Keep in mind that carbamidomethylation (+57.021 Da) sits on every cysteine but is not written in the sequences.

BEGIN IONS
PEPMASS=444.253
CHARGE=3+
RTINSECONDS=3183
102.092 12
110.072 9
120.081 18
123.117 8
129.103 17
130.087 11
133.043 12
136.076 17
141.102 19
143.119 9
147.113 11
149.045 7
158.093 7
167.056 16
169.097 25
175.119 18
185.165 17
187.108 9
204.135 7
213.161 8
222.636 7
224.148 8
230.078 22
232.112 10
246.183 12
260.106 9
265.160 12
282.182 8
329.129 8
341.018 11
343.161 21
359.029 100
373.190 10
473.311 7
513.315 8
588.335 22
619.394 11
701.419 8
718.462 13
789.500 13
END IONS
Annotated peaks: 588.34 y5+, 129.10 y1-H2O+, 185.17 a2+, 133.04 Imm-C(cam), 246.18 y2+, 147.11 y1+, 130.09 y1-NH3+, 373.19 b3+, 701.42 y6+, 213.16 b2+, 473.31 y4+
Shortlist:
1. LVCVSAIDNLVK | firm, 99%
Formula: C58H103N15O18S
Matched intensity: 23%
Precursor neutral mass: 1329.737 Da
Order taken from the database: L1-V2, V4-A6, N9-L10

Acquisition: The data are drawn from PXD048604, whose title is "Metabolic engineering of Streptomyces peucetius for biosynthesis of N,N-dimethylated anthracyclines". Sample species: Streptomyces peucetius subsp. caesius. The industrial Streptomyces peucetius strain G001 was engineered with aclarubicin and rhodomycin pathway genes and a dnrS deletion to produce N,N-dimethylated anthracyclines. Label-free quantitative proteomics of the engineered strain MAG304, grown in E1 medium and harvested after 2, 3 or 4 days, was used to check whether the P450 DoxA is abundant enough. Enzymatic digestion was performed using trypsin. How were the spectra acquired? On Q Exactive HF, using HCD.